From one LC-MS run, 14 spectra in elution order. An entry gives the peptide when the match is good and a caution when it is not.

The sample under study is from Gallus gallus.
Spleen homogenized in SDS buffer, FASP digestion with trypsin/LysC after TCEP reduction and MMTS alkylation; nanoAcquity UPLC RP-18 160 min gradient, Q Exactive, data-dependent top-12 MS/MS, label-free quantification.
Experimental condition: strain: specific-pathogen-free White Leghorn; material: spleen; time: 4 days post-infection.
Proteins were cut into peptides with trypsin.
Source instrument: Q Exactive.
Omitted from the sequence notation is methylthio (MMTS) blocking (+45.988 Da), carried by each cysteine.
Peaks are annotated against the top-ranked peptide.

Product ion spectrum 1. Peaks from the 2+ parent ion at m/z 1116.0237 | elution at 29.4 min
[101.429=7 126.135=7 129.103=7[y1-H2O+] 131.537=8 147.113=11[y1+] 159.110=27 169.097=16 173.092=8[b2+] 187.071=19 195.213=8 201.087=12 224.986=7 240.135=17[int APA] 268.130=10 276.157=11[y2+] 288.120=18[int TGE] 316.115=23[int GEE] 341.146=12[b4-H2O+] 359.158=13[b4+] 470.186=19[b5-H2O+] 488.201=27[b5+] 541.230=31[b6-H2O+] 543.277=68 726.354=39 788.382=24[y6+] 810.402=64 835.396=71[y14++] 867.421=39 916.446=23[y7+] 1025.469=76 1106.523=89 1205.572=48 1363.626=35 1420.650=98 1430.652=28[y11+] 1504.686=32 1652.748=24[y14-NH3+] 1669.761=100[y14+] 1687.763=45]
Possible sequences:
  ATGEEAPAAEEQQQQQQQEK picked at isotope +3, 0.90
Order not shown by the fragments: A1-T2, G3-E4, P7-A9, E10-Q13

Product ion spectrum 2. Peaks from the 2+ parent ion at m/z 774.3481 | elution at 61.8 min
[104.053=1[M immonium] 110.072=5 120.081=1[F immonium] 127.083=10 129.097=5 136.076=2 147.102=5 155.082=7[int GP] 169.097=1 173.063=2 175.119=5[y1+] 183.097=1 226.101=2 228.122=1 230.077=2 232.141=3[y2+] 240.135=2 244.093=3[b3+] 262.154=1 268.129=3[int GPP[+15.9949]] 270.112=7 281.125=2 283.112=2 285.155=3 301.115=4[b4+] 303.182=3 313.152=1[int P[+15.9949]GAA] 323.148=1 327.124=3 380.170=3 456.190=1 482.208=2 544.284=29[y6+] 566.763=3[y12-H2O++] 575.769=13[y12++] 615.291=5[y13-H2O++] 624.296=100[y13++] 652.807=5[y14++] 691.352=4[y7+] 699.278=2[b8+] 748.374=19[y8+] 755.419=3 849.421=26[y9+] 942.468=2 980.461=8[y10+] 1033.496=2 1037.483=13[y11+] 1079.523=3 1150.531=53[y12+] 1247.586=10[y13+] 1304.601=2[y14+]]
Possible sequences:
  GDAGPP[+15.9949]GMTGFP[+15.9949]GAAGR, 0.75

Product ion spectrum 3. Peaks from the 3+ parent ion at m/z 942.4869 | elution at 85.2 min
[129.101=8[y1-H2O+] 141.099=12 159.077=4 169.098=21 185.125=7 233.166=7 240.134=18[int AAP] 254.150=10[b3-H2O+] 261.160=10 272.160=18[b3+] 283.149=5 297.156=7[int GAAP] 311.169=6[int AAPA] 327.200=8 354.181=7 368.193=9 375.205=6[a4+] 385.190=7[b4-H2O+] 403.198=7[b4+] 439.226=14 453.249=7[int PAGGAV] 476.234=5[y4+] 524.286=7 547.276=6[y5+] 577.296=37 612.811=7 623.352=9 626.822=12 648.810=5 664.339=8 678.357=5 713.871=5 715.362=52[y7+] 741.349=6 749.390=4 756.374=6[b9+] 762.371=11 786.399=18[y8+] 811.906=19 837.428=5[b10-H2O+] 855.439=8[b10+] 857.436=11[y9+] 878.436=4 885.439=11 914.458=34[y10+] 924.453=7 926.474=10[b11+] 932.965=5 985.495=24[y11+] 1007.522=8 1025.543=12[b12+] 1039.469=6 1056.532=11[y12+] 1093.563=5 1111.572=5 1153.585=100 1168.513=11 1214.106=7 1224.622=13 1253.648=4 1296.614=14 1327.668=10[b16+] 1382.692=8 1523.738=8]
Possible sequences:
  LASMPAGGAVAVSTGGVSAAP[+15.9949]AAGAAPAAAEEK picked at isotope +1, 0.70
  LASMP[+15.9949]AGGAVAVSTGGVSAAPAAGAAPAAAEEK picked at isotope +1, 0.20
The peaks do not settle the modification site.

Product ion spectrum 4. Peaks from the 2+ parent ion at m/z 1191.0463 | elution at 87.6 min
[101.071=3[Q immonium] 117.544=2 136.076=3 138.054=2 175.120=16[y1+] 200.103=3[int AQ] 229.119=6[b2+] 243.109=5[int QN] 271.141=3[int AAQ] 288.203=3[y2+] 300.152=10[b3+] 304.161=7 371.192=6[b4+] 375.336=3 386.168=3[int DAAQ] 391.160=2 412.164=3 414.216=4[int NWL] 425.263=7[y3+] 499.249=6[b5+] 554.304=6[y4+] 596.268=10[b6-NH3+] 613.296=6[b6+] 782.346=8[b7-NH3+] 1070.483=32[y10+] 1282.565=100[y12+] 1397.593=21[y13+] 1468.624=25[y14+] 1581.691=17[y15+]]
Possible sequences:
  IDAAQNWLADPN[+0.9840]GGSEGEEHIR picked at isotope +1, 0.90
Order not shown by the fragments: I1-D2, P11-N12, G13-E18

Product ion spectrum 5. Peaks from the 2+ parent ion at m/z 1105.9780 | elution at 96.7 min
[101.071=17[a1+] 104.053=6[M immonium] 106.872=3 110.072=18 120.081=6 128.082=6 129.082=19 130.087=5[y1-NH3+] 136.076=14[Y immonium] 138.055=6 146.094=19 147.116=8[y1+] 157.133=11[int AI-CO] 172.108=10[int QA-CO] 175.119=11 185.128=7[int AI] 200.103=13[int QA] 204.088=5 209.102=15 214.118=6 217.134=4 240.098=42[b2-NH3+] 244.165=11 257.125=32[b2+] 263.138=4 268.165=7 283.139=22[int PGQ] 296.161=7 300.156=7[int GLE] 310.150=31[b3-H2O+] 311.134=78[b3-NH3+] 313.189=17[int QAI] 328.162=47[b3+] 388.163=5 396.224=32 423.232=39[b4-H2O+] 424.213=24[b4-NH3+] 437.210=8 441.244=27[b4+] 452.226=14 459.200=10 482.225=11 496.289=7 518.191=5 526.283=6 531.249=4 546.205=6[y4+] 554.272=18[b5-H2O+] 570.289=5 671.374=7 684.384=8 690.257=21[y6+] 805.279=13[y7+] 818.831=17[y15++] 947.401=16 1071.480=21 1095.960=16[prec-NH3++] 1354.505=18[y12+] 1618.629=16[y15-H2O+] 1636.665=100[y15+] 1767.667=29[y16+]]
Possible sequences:
  QQAIMPGQSYGLEDGSCSYK picked at isotope +3, 0.90
Order not shown by the fragments: P6-Q8, S9-E13, G15-S16, C17-Y19

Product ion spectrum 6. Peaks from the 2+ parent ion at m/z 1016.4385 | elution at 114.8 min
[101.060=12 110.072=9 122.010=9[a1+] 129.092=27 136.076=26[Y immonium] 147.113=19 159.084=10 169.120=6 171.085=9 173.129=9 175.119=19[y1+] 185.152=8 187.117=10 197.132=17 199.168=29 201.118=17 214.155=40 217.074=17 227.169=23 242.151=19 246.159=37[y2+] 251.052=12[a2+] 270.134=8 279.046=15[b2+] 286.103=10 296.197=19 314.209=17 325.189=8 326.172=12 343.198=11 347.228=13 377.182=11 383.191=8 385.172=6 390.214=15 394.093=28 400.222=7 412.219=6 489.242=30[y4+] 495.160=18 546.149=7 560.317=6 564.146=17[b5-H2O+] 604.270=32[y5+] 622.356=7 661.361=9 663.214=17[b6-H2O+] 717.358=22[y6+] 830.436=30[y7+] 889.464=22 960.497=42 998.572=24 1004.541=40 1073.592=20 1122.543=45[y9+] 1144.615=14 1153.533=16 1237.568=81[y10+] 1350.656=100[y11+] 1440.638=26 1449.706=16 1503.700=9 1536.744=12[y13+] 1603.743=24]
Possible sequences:
  CEDTSVIDYELIDQDAR picked at isotope +1, 0.99
Order not shown by the fragments: C1-E2, D3-T4, S5-V6, Y9-E10, Q14-D15

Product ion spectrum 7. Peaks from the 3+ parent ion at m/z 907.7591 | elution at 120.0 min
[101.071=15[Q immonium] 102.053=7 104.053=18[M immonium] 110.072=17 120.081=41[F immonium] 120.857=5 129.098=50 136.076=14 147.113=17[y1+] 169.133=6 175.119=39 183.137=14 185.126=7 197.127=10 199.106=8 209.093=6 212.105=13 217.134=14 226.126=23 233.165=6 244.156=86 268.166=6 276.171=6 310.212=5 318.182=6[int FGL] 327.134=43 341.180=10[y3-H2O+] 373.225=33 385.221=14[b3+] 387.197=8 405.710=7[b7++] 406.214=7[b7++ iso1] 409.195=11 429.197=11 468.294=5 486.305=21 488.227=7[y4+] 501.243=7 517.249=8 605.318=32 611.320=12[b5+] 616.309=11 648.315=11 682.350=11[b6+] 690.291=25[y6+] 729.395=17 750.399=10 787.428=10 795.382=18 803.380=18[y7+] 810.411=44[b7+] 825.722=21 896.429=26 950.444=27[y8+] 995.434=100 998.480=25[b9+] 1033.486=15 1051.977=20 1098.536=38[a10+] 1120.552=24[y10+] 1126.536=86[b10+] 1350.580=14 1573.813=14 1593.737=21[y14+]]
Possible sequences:
  ERVPEAQMGQPNDFGLFLSDEDPK picked at isotope +2, 0.85
  ERVPEAQMGQPN[+0.9840]DFGLFLSDEDPK picked at isotope +1, 0.15
Deamidation and a 13C precursor both add about 1 Da.
Order not shown by the fragments: E1-V3, P4-E5, M8-G9, P11-F14, G15-L16, S19-D20, E21-P23

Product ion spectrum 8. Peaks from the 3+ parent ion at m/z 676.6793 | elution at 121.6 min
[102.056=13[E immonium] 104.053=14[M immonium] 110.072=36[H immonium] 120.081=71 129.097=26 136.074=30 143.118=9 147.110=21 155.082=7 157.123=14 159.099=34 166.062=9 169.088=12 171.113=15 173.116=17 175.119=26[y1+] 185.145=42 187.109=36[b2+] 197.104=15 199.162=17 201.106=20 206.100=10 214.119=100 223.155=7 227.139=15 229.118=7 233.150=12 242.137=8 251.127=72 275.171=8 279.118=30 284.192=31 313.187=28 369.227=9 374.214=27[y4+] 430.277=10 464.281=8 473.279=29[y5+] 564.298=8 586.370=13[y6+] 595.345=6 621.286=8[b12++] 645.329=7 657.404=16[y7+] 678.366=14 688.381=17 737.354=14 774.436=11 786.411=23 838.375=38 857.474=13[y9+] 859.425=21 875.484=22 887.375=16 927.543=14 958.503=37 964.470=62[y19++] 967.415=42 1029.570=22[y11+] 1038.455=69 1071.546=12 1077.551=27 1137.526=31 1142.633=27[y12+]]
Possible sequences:
  VSDDTVMHLATAEALVAAGR picked at isotope +1, 0.99
Order not shown by the fragments: D3-H8, A10-T11, A17-G19

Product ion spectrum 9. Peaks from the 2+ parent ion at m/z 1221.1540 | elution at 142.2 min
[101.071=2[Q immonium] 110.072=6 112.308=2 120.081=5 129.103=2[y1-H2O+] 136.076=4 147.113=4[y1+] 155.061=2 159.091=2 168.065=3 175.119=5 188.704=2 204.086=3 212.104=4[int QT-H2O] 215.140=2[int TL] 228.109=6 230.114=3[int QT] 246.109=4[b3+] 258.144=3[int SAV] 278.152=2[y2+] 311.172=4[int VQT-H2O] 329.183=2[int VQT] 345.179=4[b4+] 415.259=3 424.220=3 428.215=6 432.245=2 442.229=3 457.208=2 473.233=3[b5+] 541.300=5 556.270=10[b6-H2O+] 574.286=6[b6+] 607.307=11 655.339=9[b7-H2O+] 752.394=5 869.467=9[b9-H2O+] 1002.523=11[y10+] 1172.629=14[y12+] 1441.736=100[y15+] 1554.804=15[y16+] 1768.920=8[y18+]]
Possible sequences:
  SSAVQTVTLIPGDGIGPEISAAVMK, 0.90
Order not shown by the fragments: S1-A3, T8-L9, P11-D13, G14-I15, G16-V23

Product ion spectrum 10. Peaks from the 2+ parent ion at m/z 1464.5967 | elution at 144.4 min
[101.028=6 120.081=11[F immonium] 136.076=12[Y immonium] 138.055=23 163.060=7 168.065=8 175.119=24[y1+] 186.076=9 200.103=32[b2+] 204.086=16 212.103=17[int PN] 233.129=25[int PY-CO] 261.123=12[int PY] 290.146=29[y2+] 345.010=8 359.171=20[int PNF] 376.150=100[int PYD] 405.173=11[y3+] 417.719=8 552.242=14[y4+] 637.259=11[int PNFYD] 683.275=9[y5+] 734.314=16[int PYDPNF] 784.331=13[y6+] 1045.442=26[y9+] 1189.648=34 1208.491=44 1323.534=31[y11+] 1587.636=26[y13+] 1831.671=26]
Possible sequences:
  AQPYDPNFYDETYDYGGFTMFDDR picked at isotope +1, 0.90
Order not shown by the fragments: A1-Q2, P3-E11, T12-Y13, D14-Y15, G16-F18

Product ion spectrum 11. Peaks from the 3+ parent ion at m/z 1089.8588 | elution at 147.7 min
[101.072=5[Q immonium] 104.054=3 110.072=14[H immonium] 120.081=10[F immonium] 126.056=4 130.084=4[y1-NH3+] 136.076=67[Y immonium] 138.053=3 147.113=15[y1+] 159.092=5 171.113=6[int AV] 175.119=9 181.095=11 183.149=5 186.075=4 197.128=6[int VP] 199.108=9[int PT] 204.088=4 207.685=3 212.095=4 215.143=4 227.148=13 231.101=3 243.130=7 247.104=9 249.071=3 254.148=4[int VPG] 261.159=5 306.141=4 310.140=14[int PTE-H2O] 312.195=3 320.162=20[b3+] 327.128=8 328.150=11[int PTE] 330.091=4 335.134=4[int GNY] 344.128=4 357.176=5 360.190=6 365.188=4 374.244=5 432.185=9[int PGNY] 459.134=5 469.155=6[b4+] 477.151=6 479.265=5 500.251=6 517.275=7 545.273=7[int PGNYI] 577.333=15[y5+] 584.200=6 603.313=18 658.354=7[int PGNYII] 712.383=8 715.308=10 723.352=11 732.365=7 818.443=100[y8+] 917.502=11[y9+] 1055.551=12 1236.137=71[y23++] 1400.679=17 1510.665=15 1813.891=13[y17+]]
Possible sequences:
  VGYCPTEPGNYIIAVQFGEQHVPGSPFSVK picked at isotope +1, 0.90
Order not shown by the fragments: V1-Y3, P5-E7, P8-I13, A14-H21, P23-S25, P26-V29

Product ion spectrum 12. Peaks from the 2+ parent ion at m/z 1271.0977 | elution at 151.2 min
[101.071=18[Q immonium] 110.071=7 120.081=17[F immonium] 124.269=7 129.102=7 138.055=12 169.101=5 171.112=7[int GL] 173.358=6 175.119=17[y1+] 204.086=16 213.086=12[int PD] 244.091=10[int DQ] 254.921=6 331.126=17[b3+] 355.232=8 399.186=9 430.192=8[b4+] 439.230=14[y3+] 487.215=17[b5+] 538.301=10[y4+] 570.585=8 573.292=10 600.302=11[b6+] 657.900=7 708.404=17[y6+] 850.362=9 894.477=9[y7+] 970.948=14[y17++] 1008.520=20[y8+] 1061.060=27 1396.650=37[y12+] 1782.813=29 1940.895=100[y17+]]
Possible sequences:
  SDQVGLPDFNAGAMENWGLVTYR picked at isotope +1, 0.99
Order not shown by the fragments: S1-Q3, P7-A11, G12-E15, G18-L19, T21-Y22

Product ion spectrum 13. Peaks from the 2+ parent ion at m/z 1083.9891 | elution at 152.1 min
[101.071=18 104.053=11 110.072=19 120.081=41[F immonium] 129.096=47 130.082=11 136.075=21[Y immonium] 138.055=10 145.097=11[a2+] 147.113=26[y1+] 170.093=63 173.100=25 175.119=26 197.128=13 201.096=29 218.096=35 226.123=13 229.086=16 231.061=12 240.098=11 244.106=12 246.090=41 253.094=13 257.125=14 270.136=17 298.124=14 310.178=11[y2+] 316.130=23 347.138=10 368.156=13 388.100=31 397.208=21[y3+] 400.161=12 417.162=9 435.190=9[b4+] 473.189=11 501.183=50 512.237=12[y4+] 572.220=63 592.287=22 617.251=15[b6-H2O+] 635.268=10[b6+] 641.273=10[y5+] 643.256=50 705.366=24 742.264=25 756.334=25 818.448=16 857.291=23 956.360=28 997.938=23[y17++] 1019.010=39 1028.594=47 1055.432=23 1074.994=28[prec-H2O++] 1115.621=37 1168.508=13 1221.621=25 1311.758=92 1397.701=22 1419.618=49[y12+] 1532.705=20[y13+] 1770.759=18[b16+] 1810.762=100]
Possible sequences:
  TAFDEAIAELDTLNEDSYK and a sodium ion in place of a proton (+21.982 Da), position not fixed by the fragments, 0.90

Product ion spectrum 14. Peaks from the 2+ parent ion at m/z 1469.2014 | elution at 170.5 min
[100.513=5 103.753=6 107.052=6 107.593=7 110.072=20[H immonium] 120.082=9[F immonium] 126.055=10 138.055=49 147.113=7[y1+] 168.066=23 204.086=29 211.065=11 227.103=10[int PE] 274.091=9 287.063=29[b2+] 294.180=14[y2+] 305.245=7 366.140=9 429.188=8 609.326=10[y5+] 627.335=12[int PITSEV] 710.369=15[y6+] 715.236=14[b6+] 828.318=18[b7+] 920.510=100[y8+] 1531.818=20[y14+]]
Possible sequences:
  HCPEAMICIISNPVNSTIPITSEVFK picked at isotope +2, 0.90
Order not shown by the fragments: H1-C2, P3-M6, C8-N12, P13-I18, P19-I20, S22-V24